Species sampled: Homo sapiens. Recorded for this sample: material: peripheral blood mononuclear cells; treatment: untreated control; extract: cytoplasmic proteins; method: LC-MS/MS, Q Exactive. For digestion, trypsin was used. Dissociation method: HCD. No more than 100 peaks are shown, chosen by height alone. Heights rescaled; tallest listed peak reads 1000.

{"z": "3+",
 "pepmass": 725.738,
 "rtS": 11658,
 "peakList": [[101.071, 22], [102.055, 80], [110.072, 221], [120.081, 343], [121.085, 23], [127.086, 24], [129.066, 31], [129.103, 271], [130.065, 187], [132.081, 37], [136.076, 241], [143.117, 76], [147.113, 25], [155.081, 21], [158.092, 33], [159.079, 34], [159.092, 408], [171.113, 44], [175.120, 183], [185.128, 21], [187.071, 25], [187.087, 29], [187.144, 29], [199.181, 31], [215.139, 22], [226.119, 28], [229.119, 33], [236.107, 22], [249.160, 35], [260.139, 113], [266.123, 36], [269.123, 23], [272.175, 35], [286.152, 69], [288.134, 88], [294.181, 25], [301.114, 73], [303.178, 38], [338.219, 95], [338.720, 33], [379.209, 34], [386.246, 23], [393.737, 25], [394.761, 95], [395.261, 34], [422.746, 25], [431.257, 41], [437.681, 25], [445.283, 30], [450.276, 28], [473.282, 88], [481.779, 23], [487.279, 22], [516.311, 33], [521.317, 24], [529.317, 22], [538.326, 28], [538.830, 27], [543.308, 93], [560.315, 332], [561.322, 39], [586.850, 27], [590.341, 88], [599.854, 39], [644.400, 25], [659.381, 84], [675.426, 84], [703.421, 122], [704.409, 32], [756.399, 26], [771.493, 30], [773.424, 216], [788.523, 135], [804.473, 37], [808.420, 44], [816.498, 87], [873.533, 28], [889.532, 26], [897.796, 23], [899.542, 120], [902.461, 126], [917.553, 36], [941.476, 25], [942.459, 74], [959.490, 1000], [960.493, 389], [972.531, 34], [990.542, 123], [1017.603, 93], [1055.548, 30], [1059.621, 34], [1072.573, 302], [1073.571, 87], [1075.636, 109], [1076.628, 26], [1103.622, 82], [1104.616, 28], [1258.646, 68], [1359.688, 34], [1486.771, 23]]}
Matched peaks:
175.120 → y1 +R
303.178 → y2 +Q
473.282 → y4 +GL
560.315 → y5 +S
659.381 → y6 +V
773.424 → y7 +N
902.461 → y8 +E
959.490 → y9 +G
1072.573 → y10 +I
1258.646 → y11 +W
1359.688 → y12 +T
590.341 → b5
703.421 → b6 +L
816.498 → b7 +I
917.553 → b8 +T
1103.622 → b9 +W
158.092 → y1-NH3
286.152 → y2-NH3
756.399 → y7-NH3
941.476 → y9-H2O
942.459 → y9-NH3
1055.548 → y10-NH3
899.542 → b8-H2O
450.276 → b8-H2O²⁺
543.308 → b9-H2O²⁺
599.854 → b10-H2O²⁺
675.426 → a6
1075.636 → a9
143.117 → int. IG-CO
171.113 → int. IG
185.128 → int. AL
187.071 → int. GE
187.144 → int. IT-CO
215.139 → int. IT
260.139 → int. TW-CO
288.134 → int. TW
301.114 → int. GEN
445.283 → int. FALI
101.071 → immonium Q
102.055 → immonium E
120.081 → immonium F
159.092 → immonium W
121.085 → immonium F M+1
561.322 → y5 M+1
960.493 → y9 M+1
1073.571 → y10 M+1
1104.616 → b9 M+1
Candidate peptides:
* RSKFALITWIGENVSGLQR (prob. 0.99)
Formula: C98H159N29O27
Theoretical neutral mass: 2174.1960 Da
Protein match: Coactosin-like protein (COTL1, Q14019)
Location: 73-91
Precursor neutral mass: 2174.192 Da
Order taken from the database: R1-A5, G16-L17